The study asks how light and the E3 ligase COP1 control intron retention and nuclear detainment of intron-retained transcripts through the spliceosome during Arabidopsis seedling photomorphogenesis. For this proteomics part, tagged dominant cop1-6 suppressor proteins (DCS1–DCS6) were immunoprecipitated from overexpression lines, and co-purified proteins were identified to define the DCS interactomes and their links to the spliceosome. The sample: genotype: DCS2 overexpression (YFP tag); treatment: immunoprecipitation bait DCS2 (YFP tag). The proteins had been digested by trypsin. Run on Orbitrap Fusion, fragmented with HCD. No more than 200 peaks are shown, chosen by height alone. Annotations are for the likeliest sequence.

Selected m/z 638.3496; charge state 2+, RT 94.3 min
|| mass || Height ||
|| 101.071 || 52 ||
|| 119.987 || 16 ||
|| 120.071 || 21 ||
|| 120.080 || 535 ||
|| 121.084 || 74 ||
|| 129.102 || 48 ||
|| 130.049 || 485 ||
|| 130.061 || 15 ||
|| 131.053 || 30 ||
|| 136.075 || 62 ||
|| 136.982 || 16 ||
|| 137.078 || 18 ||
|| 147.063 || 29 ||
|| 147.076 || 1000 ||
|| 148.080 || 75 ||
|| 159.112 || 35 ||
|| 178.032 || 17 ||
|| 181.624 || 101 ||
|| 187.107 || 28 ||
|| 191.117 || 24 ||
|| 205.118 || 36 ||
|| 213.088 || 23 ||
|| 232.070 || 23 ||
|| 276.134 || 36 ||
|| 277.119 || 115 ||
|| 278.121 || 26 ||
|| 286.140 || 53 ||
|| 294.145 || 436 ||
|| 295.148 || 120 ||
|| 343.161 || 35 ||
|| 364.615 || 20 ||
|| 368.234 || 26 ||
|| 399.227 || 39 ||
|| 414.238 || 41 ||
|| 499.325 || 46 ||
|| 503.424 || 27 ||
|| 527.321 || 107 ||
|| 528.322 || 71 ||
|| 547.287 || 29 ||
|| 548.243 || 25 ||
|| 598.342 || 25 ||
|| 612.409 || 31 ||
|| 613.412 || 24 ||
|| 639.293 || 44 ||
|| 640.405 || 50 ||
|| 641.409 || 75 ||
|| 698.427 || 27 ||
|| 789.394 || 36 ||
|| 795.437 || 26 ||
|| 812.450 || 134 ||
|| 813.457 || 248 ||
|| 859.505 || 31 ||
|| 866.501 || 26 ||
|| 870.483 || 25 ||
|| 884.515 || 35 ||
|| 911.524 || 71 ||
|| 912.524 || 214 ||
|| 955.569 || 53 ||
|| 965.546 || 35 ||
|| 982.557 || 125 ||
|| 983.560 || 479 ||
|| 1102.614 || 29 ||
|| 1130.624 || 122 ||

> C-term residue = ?
Residue: glutamine (Q).

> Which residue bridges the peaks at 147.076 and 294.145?
The two peaks differ by 147.069; this matches phenylalanine (F), residue mass 147.068.

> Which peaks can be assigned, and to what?
147.076: y1+ +Q | 294.145: y2+ +F | 414.238: b4+ | 527.321: b5+ +L | 640.405: b6+ +L | 812.450: b8+ +GD | 911.524: b9+ +V | 982.557: b10+ +A | 130.049: y1-NH3+ | 276.134: y2-H2O+ | 277.119: y2-NH3+ | 795.437: b8-NH3+ | 965.546: b10-NH3+ | 499.325: a5+ | 612.409: a6+ | 286.140: internal GDL | 343.161: internal GDVA | 399.227: internal GDLL | 101.071: imm Q | 120.080: imm F | 121.084: imm F isotope | 131.053: y1-NH3+ isotope | 148.080: y1+ isotope | 278.121: y2-NH3+ isotope | 295.148: y2+ isotope | 528.322: b5+ isotope | 613.412: a6+ isotope

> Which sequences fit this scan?
KGDLLLGDVAFQ
Chance of being right: 99%
Not ruled out: none found

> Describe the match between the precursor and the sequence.
A theoretical m/z of 638.3508 puts the error at -1.9 ppm.

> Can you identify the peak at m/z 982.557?
You are looking at b10+ at m/z 982.557, which corresponds to the first 10 residues (KGDLLLGDVA), charge 1+.

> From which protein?
Mitochondrial outer membrane protein porin 1 (VDAC1, Q9SRH5), residues 48 to 59 (other genes whose proteins hold it: 1).